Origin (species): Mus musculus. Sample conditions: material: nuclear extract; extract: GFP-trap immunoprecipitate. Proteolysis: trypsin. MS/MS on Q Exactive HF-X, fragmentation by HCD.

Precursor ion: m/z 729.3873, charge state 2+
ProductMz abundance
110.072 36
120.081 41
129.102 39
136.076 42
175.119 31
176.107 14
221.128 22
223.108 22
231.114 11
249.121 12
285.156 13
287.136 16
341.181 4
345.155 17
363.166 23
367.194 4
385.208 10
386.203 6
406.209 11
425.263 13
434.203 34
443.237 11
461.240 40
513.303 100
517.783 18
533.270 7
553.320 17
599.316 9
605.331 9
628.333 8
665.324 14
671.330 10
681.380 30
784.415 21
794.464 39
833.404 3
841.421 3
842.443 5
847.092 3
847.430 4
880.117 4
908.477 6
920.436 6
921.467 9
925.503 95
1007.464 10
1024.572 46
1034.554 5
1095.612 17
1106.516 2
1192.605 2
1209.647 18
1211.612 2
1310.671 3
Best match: FTNAVMLQQHIR
Assignment confidence: 0.99
Formula: C64H104N20O17S; Precursor error: -0.6 ppm; Backbone bonds with an ion: 9 of 11; Protein: Sal-like protein 4 (Sall4, Q8BX22); Location: 642-653; Order not fixed by the main ion series: F1-T2, H10-I11
Fragment matches:
- 110.072: imm(H)
- 120.081: imm(F)
- 175.119: y1
- 221.128: a2
- 231.114: b2-H2O
- 249.121: b2
- 285.156: int NAV
- 287.136: int TNA
- 345.155: b3-H2O
- 363.166: b3
- 386.203: int TNAV
- 406.209: a4
- 425.263: y3
- 434.203: b4
- 533.270: b5
- 553.320: y4
- 605.331: y10²⁺
- 681.380: y5
- 794.464: y6
- 908.477: y7-NH3
- 925.503: y7
- 1024.572: y8
- 1095.612: y9
- 1209.647: y10
Likely also present: RTGQPMIHIYLDKETGKPKGDATVSYEDPPTAK (5+, m/z 729.57): b4 443.237, y5 513.303, y6 628.333, b6 671.330, b7 784.415, y8 920.436, b8 921.467, y9 1007.464, b9 1034.554